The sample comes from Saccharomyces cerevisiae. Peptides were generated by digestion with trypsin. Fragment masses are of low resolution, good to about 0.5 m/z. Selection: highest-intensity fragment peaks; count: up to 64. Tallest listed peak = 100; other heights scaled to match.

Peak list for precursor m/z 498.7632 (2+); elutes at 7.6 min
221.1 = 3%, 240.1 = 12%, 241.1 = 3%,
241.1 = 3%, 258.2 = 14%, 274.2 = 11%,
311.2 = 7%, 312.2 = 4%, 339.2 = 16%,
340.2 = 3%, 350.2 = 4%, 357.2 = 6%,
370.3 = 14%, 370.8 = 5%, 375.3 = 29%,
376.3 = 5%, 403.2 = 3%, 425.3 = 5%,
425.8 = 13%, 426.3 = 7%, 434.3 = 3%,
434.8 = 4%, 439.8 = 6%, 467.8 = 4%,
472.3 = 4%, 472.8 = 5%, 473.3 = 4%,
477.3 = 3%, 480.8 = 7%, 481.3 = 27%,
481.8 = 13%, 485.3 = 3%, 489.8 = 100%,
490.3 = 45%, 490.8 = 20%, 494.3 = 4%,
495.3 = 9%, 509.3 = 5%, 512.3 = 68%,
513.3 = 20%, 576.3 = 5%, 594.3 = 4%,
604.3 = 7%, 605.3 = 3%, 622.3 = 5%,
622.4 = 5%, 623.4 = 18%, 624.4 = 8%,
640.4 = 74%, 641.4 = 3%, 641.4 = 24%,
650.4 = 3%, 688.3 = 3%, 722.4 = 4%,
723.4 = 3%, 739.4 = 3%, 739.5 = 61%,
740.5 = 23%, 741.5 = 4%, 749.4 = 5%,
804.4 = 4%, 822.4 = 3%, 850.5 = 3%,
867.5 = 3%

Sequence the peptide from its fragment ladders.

Given a precursor m/z of 498.7632 and a charge of 2+, the neutral mass equals 995.512 Da.

y series from the C-terminal end, starting value H2O + H+ (19.018):
y2 274.2: +255.2 = possibly R + V
y3 375.3: +101.1 = T
y4 512.3: +137.0 = H
y5 640.4: +128.1 = K/Q
y6 739.5: +99.1 = V
y7 867.5: +128.0 = K/Q
Delta (MH+ - last y): 129.0 = E

b ladder, read from the N-terminal end, beginning with a proton (1.007):
b2 258.2: +257.2 = possibly A + W, or C(+57.02) + P, or E + K/Q, or R + T
b4 485.3: +227.1 = possibly A + R, or K/Q + V, or L/I + N
b? 822.4: +337.1 = a gap of unknown composition
Difference between MH+ less water and the last b ion: 156.1 = R

Given the precursor mass, the b ion at 822.4 and the y ion at 274.2 break bonds that are 99.1 apart: V

Answer: the peptide is EQVQHTVR, with calculated mass 995.515 Da. The masses do not tell K from Q, so that choice is not read from the ladders.

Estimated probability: 99%
Peaks accounted for: b_2-H2O = 240.1; b_2 = 258.2; y_2 = 274.2; b_3-H2O = 339.2; y_6++ = 370.3; y_3 = 375.3; y_3 isotope = 376.3; b_4 = 485.3; precursor-H2O++ = 489.8; y_4-H2O = 494.3; y_4-NH3 = 495.3; y_4 = 512.3; y_4 isotope = 513.3; a_5 = 594.3; b_5-H2O = 604.3; y_5-NH3 = 623.4; y_5-NH3 isotope = 624.4; y_5 = 640.4; y_5 isotope = 641.4; y_6-NH3 = 722.4; y_6 = 739.5; y_6 isotope = 740.5; b_7-H2O = 804.4; b_7 = 822.4; y_7-NH3 = 850.5; y_7 = 867.5